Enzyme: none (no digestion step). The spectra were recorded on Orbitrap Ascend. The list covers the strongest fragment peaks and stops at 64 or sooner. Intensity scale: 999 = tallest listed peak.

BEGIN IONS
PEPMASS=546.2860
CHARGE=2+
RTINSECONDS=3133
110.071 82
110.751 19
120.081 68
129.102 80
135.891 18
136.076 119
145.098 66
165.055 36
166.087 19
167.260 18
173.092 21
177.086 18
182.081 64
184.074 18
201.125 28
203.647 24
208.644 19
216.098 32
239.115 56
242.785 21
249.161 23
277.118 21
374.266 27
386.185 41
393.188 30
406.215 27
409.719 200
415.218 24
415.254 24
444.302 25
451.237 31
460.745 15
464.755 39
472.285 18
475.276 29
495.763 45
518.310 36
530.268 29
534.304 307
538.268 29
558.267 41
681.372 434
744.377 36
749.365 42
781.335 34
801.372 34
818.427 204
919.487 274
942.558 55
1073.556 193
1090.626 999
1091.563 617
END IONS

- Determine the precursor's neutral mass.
  Take the m/z, subtract 1.00728, multiply what remains by 2, and you get 1090.557 Da.

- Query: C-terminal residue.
  Residue: tyrosine (Y).

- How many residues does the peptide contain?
  9 residues in total.

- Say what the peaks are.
  182.081	y1 +Y
534.304	y4 +PRV
681.372	y5 +F
818.427	y6 +H
409.719	y6++
919.487	y7 +T
495.763	y8++ +A
173.092	b2 +TA
558.267	b5 +THF
406.215	b7++ +PR
451.237	y7-H2O++
393.188	b4-H2O
145.098	a2
1091.563	parent
239.115	int(TH)
386.185	int(THF)
110.071	H immonium
120.081	F immonium
136.076	Y immonium

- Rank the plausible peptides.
  TATHFPRVY
Confidence in the match: very strong, 99%
Not ruled out: none found

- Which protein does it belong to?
  Bargin (BARGIN, Q6ZT62), residues 274 to 282 (not unique: other genes encoding it, 1).

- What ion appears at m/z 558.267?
  The peak at m/z 558.267 is b5: the first 5 residues (TATHF), charge 1+.